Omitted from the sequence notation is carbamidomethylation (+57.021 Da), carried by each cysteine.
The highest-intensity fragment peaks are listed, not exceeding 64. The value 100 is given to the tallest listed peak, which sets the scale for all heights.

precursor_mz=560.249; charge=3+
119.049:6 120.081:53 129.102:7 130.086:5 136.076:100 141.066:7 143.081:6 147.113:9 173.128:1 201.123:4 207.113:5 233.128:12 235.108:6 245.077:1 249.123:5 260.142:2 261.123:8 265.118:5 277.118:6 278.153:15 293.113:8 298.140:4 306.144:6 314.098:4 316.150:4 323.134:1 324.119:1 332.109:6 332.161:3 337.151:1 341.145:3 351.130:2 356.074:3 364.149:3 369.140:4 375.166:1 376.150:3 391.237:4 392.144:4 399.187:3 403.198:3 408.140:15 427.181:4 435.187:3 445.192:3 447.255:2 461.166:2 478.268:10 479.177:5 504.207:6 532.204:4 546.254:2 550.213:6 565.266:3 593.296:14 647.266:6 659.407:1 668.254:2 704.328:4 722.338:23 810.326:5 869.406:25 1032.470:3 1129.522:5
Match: AAYEDPYFEDSLMK 99%
Molecular formula: C76H107N15O26S
Monoisotopic mass: 1677.7232 Da
Share of listed intensity explained: 86%
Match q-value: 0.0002
Source protein: Extracellular solute-binding protein family 1 (Cthe_1020, A3DE73)
Residues: 377-390
Species: Acetivibrio thermocellus
Ions assigned:
| m/z | ion |
|---|---|
| 120.08 | immonium F |
| 129.10 | y1-H2O |
| 130.09 | y1-NH3 |
| 136.08 | immonium Y |
| 143.08 | b2 |
| 147.11 | y1 |
| 173.13 | internal-SL-CO |
| 201.12 | internal-SL |
| 207.11 | internal-AY-CO |
| 235.11 | internal-AY |
| 245.08 | internal-ED |
| 249.12 | internal-FE-CO |
| 260.14 | y2-H2O |
| 261.12 | y2-NH3 |
| 265.12 | internal-YE-CO |
| 277.12 | internal-FE |
| 278.15 | y2 |
| 293.11 | internal-YE |
| 298.14 | internal-DSL-H2O |
| 306.14 | b3 |
| 314.10 | internal-EDS-H2O |
| 316.15 | internal-DSL |
| 332.11 | internal-EDS |
| 332.16 | internal-SLM |
| 364.15 | internal-AYE |
| 376.15 | internal-DPY |
| 391.24 | y3 |
| 392.14 | internal-FED |
| 408.14 | internal-YED |
| 435.19 | b4 |
| 445.19 | internal-EDSL |
| 478.27 | y4 |
| 479.18 | internal-AYED |
| 532.20 | b5-H2O |
| 550.21 | b5 |
| 565.27 | y9²⁺ |
| 593.30 | y5 |
| 647.27 | b6 |
| 704.33 | y6-H2O |
| 722.34 | y6 |
| 810.33 | b7 |
| 869.41 | y7 |
| 1032.47 | y8 |
| 1129.52 | y9 |

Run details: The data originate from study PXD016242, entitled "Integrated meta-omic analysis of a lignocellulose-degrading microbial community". Sample details: organism: SEM1b microbial consortium (Ruminiclostridium thermocellum, Coprothermobacter proteolyticus, Methanothermobacter thermautotrophicus and others); material: cells from culture; medium: spruce cellulose medium; time: 13 h. Digestion enzyme: trypsin. Fragmentation: HCD; instrument: Q Exactive.